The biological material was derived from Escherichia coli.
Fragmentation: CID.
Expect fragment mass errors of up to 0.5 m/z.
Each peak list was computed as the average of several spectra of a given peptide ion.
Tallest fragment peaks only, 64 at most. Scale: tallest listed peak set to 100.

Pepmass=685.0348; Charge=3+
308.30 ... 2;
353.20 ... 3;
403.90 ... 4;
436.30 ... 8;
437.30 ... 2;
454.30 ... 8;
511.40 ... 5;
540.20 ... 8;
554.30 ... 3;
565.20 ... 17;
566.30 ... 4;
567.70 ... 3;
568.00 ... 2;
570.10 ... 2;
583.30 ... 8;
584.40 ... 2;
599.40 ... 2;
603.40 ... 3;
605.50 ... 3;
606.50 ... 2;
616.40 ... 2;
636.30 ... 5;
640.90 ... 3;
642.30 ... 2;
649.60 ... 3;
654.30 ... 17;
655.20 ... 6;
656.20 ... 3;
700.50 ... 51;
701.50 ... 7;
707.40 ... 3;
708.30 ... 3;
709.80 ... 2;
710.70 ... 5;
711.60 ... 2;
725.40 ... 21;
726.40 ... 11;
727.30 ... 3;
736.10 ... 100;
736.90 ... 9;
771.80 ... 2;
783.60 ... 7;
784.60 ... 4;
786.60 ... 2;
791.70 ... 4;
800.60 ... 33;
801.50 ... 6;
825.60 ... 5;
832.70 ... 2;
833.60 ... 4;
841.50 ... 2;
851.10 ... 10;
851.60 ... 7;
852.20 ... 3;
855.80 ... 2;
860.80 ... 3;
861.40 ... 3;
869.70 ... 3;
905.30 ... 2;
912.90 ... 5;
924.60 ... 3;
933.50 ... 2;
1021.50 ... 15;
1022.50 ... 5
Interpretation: Q(-17.03)QLTEAAPPLPVVSVPHMR, almost certain
Modifications: cyclisation to pyroglutamate on Q1; Chemical formula: C92H149N25O26S
Assigned peaks: b3 at 353.20; b4 at 454.30; y9++ at 511.40; y4 at 540.20; b5-H2O or b11++ at 565.20; b5 at 583.30; b5 13C at 584.40; y11++ at 616.40; b6-H2O at 636.30; b6 at 654.30; b6 13C at 655.20; y13++ at 700.50; b7-H2O at 707.40; b7 at 725.40; y6 at 726.40; y6 13C at 727.30; y14++ at 736.10; y15++ at 800.60; y16++ at 851.10; y8 at 924.60; y9 at 1021.50; y9 13C at 1022.50